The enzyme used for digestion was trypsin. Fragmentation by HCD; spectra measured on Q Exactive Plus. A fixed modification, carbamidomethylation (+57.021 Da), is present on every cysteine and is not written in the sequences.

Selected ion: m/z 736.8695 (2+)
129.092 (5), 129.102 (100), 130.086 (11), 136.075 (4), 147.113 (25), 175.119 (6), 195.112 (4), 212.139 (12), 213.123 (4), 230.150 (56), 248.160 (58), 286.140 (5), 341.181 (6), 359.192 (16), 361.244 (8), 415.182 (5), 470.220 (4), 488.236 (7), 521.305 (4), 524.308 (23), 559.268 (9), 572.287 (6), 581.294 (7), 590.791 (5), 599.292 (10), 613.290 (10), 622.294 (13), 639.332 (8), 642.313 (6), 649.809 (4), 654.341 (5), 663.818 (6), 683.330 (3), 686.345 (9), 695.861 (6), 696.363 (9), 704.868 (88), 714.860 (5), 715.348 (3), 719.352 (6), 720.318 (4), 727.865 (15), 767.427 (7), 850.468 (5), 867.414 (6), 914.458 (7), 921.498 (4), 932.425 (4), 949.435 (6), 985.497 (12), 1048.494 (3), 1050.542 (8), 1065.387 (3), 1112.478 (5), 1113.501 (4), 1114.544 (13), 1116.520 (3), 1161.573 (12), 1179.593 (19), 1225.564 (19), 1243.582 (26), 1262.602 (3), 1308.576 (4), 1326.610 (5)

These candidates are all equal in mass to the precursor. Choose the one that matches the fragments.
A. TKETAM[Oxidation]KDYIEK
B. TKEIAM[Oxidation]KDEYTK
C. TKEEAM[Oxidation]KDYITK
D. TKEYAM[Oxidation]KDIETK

Best fit: C

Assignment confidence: 99%
Peak assignments:
y1-18: 129.102
y1-17: 130.086
Y immonium: 136.075
y1: 147.113
b2-18: 212.139
b2-17: 213.123
b2: 230.150
y2: 248.160
b3-18: 341.181
b3: 359.192
y3: 361.244
b4-18: 470.220
b4: 488.236
y4: 524.308
b5: 559.268
b10^2: 613.290
y10^2: 622.294
y5: 639.332
y11-64^2: 654.341
b11^2: 663.818
y11^2: 686.345
parent-64^2: 704.868
parent-18^2: 727.865
y6: 767.427
y7-64: 850.468
y7: 914.458
y8-64: 921.498
b8: 949.435
y8: 985.497
b9-64: 1048.494
y9-64: 1050.542
b9: 1112.478
y9: 1114.544
b10-64: 1161.573
y10-64: 1179.593
b10: 1225.564
y10: 1243.582
b11: 1326.610